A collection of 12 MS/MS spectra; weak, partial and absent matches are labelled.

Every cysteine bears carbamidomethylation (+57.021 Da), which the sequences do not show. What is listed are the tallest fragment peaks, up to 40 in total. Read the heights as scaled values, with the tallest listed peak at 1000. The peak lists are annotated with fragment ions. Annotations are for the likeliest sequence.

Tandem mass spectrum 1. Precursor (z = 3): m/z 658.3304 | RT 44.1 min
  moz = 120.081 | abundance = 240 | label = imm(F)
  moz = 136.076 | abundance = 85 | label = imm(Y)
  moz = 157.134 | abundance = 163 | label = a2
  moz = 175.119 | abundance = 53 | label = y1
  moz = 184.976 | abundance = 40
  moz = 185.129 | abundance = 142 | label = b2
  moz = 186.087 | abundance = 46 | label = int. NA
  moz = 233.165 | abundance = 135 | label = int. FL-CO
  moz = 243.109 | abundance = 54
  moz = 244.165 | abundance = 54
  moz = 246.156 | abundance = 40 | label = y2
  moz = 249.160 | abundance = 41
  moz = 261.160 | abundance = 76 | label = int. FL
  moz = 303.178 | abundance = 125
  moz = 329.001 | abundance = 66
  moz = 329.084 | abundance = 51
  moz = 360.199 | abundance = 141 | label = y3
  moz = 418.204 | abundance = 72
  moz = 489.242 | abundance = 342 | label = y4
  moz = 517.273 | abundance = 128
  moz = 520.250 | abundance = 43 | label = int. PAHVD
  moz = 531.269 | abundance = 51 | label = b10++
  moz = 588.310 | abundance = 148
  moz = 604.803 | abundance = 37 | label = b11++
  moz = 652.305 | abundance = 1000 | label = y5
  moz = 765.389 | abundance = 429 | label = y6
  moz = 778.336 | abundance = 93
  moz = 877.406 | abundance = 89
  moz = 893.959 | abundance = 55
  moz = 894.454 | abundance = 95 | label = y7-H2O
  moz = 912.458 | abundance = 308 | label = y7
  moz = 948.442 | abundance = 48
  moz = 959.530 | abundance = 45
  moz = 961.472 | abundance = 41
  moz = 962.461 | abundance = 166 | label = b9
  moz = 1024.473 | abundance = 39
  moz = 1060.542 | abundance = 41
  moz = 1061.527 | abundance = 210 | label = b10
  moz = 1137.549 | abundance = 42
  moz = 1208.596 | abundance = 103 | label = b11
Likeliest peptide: LAPAHVDEQ(+0.98)VFLYENAR - 99%

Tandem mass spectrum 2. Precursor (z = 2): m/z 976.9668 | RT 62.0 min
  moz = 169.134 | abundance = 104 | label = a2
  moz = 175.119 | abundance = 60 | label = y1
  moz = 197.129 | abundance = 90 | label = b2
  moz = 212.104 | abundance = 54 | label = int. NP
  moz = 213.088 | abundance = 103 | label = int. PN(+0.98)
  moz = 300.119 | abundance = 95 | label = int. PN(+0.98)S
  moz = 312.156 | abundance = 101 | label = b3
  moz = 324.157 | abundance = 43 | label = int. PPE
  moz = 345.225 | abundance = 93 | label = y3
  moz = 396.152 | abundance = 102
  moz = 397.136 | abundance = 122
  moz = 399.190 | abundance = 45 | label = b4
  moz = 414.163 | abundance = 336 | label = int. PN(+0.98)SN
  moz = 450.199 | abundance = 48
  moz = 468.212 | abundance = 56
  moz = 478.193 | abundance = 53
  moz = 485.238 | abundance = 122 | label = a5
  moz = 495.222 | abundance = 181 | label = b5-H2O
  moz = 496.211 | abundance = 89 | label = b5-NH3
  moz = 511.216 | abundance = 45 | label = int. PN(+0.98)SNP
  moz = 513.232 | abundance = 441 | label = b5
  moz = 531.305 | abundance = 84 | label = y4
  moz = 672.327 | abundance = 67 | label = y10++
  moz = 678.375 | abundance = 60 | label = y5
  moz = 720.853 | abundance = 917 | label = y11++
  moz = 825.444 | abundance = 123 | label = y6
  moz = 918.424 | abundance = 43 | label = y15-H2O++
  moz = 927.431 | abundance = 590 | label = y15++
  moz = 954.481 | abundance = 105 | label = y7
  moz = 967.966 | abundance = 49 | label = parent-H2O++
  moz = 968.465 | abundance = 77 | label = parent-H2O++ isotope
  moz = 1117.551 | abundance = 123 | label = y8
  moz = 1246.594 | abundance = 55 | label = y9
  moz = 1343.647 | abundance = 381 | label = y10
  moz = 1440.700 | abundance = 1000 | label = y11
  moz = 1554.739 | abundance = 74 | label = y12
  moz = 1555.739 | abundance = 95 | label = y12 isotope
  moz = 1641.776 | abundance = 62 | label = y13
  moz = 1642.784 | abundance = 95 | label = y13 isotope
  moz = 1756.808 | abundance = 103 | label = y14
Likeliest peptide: VPN(+0.98)SNPPEYEFFWGLR - 99%

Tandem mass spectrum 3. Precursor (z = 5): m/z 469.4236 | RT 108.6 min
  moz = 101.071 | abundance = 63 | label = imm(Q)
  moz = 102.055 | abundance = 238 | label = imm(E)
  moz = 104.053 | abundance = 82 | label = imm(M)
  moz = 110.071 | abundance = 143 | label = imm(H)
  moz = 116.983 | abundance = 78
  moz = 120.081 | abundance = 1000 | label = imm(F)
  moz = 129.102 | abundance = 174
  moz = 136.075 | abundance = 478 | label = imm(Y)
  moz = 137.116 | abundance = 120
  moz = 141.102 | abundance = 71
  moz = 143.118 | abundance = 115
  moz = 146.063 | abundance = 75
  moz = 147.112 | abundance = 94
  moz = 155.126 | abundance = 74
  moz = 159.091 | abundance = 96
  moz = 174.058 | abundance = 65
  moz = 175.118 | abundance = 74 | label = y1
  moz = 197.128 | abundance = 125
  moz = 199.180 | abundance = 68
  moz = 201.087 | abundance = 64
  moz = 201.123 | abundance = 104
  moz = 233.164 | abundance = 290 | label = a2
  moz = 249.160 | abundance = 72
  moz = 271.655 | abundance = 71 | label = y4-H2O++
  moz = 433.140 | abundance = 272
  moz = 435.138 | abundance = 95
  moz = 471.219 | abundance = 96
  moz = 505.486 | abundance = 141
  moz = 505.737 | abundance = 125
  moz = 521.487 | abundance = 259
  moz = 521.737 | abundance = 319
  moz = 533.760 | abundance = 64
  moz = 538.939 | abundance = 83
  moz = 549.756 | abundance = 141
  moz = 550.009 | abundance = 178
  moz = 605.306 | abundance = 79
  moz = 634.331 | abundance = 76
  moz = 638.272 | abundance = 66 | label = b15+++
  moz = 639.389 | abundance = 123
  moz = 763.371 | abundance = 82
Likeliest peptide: FLGLYRDEHQDFM(+15.99)DEQKR - 60%

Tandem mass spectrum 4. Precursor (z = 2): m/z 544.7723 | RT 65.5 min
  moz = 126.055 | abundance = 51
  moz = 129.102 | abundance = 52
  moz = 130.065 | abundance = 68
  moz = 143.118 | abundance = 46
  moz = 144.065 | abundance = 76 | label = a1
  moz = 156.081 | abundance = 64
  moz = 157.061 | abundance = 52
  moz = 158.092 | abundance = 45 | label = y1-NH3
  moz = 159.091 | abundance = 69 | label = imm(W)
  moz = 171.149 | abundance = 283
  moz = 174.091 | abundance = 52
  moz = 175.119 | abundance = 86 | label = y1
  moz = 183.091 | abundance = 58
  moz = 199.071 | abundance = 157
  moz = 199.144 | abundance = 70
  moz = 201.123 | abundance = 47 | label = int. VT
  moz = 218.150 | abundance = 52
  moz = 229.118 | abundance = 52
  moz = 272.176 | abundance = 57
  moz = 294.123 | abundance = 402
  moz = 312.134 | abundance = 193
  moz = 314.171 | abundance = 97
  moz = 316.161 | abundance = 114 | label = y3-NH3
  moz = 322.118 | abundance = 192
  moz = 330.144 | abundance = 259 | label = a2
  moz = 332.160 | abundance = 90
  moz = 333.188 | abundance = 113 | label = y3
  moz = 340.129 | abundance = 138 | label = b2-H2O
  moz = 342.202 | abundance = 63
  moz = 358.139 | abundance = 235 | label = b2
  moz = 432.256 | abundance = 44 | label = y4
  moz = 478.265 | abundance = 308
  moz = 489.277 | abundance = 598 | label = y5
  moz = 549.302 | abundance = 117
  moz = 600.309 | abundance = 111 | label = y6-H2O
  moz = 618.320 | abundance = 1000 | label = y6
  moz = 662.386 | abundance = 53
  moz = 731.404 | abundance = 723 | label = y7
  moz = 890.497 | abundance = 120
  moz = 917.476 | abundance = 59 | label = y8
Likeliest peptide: (+42.01)-EWIEGVTGR - 99%

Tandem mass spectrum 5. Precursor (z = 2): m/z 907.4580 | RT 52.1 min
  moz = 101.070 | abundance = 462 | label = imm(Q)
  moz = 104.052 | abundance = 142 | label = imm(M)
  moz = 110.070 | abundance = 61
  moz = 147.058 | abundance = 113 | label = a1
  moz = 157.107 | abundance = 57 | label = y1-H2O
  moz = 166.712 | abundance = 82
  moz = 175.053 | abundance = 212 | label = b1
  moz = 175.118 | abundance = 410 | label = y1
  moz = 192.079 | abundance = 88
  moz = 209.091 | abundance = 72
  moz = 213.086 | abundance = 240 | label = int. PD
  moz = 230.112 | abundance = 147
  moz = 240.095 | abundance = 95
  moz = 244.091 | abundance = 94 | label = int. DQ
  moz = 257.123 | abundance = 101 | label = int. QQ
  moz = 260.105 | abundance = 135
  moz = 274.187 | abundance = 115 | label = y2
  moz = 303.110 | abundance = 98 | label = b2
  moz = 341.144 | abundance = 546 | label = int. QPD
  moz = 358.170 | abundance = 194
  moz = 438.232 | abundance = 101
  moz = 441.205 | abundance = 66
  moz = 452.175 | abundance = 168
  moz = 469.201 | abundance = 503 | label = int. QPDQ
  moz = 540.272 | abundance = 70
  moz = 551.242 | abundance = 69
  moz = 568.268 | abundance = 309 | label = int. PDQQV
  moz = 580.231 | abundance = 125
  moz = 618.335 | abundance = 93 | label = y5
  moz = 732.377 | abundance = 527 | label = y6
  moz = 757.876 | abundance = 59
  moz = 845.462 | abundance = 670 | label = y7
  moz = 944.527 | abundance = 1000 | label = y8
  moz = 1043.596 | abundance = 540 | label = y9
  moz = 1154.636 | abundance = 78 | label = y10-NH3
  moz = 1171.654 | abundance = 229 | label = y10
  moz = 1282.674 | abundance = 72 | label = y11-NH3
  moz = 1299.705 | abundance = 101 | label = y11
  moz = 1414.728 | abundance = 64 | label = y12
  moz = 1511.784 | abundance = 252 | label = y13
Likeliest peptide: (+43.01)-MQPDQQVVINCAIVR - 99%

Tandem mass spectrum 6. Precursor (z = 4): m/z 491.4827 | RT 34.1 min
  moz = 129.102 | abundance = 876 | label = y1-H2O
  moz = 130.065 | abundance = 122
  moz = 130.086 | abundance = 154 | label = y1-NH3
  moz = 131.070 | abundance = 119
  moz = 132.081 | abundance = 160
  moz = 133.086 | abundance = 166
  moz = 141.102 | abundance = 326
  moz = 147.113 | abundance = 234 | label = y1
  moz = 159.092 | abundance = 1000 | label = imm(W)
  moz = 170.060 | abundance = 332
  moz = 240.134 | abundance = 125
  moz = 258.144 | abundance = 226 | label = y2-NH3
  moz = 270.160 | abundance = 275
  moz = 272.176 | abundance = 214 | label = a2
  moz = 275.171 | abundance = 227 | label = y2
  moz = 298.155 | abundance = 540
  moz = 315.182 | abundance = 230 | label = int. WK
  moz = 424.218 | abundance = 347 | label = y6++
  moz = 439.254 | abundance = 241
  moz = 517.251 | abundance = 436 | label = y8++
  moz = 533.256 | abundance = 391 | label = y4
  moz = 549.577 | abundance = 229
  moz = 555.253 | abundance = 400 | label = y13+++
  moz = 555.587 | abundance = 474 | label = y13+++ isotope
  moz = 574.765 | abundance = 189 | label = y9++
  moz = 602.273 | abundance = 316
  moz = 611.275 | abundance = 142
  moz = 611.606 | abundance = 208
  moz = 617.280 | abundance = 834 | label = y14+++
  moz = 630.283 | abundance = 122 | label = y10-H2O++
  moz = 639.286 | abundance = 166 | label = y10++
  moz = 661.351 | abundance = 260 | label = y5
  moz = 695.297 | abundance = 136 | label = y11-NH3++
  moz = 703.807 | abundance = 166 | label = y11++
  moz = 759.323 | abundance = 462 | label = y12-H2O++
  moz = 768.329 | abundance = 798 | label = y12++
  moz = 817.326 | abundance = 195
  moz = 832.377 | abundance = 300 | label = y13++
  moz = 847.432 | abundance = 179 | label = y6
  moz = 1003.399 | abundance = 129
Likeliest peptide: LWKEEEDGQ(+0.98)WKEEQK - 99%

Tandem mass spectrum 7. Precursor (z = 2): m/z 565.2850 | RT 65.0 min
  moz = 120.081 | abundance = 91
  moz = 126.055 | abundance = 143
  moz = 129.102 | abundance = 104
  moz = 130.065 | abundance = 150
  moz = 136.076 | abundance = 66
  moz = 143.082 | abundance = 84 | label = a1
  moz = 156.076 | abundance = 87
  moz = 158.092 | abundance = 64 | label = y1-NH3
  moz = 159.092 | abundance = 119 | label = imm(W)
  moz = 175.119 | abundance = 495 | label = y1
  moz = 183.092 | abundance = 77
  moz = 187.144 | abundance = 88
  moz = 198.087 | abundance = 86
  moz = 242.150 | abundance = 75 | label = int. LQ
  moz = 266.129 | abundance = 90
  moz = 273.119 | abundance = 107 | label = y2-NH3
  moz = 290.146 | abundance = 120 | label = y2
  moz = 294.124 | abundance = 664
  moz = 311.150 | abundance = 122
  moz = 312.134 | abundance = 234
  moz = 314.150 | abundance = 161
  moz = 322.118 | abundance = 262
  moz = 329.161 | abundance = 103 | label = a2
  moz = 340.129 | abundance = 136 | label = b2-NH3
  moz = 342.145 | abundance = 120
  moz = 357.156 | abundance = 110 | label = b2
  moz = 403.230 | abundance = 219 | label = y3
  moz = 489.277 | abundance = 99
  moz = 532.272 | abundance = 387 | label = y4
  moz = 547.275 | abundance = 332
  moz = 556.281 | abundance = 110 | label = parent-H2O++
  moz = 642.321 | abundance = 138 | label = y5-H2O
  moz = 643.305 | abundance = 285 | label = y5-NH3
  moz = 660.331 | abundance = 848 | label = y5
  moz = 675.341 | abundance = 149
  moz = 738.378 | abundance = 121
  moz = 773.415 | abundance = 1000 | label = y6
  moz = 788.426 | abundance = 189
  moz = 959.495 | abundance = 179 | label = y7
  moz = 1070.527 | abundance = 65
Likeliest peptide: (+42.01)-QWLQEIDR - 99%

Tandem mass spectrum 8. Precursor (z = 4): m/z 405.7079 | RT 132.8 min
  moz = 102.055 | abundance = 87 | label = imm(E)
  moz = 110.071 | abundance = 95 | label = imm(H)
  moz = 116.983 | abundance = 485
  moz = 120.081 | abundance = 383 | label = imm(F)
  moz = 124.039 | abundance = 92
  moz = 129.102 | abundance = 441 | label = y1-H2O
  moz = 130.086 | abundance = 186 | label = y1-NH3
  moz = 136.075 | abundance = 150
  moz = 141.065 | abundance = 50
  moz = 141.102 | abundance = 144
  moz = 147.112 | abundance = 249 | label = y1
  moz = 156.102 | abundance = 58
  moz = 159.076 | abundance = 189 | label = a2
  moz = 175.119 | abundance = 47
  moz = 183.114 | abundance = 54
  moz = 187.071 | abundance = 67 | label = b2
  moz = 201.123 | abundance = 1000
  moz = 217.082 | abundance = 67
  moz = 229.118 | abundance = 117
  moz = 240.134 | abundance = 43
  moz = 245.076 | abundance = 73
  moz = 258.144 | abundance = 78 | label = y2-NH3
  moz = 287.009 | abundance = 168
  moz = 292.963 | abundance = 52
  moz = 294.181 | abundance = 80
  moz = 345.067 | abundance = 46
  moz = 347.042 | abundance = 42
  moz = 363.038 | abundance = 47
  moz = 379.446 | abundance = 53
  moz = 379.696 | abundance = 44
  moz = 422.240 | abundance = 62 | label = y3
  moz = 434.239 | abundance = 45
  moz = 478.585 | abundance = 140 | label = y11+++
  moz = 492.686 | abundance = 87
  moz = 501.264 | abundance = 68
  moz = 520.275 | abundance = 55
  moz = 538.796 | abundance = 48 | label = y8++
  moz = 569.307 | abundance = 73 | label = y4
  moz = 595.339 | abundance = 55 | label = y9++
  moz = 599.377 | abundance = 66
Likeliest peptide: DADEIKEHLFFQK - 99%

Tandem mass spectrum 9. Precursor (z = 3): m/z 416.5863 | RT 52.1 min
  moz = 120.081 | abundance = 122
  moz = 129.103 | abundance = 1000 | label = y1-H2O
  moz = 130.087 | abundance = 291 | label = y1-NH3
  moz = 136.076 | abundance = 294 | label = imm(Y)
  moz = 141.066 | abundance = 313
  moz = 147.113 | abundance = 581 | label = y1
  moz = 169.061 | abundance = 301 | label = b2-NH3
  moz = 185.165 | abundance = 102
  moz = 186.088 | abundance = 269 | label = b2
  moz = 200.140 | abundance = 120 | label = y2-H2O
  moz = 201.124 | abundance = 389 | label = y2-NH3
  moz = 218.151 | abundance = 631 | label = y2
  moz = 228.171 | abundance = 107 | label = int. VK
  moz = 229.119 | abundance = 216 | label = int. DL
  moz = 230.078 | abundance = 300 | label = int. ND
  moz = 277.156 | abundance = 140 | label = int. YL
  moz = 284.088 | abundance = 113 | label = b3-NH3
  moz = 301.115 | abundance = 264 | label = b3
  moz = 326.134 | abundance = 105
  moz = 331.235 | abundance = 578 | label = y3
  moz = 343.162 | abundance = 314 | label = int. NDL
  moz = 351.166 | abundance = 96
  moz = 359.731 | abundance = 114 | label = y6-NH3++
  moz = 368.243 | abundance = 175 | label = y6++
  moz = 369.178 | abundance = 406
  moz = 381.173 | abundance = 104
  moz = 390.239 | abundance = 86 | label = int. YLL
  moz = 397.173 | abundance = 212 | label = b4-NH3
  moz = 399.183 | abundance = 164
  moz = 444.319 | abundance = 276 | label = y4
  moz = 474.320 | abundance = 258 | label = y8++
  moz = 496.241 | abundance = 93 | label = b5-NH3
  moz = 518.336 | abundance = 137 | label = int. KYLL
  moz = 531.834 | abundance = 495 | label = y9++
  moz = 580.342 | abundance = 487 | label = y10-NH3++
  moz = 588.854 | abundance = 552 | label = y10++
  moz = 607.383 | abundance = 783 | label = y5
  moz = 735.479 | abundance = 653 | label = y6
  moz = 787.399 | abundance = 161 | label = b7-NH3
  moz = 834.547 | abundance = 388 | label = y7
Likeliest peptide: ANDLVKYLLAK - 99%

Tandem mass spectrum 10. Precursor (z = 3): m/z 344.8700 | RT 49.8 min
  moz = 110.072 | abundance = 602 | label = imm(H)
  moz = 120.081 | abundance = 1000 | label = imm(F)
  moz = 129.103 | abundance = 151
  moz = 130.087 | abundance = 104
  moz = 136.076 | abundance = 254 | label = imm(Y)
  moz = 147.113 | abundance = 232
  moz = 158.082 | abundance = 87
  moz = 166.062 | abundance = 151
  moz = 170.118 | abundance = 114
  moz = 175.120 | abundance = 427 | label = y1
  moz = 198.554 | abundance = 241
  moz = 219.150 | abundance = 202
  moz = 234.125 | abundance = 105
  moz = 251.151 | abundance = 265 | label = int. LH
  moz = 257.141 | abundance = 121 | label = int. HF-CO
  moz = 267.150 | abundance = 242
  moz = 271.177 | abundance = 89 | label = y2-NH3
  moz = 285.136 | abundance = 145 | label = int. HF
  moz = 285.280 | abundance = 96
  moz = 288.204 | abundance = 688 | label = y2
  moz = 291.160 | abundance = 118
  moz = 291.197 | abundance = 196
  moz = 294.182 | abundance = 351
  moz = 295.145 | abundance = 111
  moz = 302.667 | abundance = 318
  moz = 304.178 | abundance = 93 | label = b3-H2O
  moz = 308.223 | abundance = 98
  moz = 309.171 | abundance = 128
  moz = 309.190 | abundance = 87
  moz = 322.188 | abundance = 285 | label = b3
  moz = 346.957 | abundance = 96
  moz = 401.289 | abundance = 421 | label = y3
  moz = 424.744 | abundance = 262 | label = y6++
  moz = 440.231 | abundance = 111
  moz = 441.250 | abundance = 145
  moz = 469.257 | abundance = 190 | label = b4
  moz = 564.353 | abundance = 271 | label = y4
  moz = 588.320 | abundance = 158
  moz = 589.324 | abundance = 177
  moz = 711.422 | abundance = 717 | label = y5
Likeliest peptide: ALHFYLIR - 90%

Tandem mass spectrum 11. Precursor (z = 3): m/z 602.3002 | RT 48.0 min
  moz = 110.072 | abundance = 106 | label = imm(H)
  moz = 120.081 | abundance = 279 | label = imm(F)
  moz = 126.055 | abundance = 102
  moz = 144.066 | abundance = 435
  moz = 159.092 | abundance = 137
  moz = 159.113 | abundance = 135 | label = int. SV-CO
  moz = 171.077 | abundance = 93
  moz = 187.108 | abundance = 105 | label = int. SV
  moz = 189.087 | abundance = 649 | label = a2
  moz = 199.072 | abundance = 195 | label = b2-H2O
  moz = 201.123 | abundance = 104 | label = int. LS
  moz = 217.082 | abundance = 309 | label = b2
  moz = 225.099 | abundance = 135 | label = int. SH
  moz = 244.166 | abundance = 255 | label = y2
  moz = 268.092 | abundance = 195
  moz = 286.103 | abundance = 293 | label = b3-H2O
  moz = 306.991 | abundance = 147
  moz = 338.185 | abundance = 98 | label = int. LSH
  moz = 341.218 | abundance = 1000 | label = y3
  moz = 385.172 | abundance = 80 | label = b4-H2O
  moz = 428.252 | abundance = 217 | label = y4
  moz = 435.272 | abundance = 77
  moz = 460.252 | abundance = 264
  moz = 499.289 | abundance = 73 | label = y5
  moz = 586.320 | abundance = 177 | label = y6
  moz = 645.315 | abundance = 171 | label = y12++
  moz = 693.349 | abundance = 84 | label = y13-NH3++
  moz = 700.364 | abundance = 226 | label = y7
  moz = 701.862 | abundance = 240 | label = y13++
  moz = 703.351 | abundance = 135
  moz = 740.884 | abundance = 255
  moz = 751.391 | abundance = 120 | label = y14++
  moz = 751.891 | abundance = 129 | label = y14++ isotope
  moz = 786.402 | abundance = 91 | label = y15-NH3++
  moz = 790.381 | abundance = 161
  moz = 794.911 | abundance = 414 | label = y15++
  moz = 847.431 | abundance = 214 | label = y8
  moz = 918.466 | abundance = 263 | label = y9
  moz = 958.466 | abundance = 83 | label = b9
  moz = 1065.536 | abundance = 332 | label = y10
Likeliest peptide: DTSVLSHFAFNSASPPK - 99%

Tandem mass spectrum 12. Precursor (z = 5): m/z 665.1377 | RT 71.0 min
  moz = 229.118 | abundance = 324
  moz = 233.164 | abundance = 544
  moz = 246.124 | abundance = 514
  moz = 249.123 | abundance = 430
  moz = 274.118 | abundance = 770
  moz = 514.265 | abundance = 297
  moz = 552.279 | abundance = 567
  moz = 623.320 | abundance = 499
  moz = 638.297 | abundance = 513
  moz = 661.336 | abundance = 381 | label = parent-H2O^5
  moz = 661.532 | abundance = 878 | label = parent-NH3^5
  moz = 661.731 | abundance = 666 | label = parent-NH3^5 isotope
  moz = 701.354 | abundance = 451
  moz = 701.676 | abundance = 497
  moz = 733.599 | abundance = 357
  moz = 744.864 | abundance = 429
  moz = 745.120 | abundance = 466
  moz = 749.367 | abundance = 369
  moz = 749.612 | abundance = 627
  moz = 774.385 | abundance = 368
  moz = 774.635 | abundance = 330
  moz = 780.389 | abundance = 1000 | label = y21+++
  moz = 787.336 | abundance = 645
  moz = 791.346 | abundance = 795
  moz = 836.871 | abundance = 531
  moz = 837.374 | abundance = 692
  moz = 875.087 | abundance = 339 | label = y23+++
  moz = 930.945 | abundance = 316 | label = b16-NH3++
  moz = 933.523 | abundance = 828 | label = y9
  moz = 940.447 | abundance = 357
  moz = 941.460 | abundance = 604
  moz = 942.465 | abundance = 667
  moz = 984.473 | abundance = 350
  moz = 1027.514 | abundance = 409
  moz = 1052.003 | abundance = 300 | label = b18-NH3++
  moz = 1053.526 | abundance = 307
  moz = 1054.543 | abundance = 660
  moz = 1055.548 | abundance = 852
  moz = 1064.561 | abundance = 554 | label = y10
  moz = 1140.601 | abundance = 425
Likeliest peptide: QVVEEIFHPERPDSVDIEHMSSGLTDLLK via the M+1 peak - 55%; or Q(+0.98)VVEEIFHPERPDSVDIEHMSSGLTDLLK - 5%

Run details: Sample from Homo sapiens. Protein cleavage by trypsin. Fragmentation used: HCD.